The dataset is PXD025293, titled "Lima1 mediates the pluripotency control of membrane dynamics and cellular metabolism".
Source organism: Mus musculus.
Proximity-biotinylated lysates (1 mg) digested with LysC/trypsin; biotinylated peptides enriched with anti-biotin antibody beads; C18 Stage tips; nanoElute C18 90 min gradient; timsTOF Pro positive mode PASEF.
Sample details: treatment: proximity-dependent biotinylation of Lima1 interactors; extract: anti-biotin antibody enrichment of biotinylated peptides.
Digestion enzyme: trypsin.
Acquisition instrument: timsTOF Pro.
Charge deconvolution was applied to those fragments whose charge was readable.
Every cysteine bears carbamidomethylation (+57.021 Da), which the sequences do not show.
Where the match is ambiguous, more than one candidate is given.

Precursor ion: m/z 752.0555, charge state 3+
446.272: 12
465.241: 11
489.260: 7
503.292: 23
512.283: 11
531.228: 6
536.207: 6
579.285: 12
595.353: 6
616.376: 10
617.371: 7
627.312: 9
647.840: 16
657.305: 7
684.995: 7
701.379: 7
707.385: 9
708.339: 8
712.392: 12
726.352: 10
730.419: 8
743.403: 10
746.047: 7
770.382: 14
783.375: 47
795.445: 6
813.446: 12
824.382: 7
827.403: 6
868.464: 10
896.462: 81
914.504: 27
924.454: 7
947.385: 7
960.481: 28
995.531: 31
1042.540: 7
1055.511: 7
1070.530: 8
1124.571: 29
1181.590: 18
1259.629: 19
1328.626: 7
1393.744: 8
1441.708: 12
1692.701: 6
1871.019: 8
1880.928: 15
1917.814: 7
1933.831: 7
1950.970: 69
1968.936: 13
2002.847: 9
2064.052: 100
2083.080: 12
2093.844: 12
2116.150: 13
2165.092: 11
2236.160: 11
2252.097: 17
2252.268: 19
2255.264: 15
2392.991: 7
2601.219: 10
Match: VIHDNFGIVEGLM[Oxidation]TTVHAITA - very high, 99%
Elemental formula: C100H160N26O31S
Intensity explained: 58%
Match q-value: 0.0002
Neutral mass: 2253.145 Da
Peak assignments: 465.24 = b4, 489.26 = b9-H2O++, 512.28 = y5, 579.29 = b5, 647.84 = b12++, 708.34 = b6-H2O, 712.39 = y7, 726.35 = b6, 746.05 = p-H2O+++, 783.38 = b7, 795.45 = y8-H2O, 813.45 = y8, 868.46 = a8, 896.46 = b8, 960.48 = y9, 995.53 = b9, 1124.57 = b10, 1181.59 = b11, 1259.63 = y12, 1441.71 = b13, 1950.97 = b18, 2064.05 = b19, 2165.09 = b20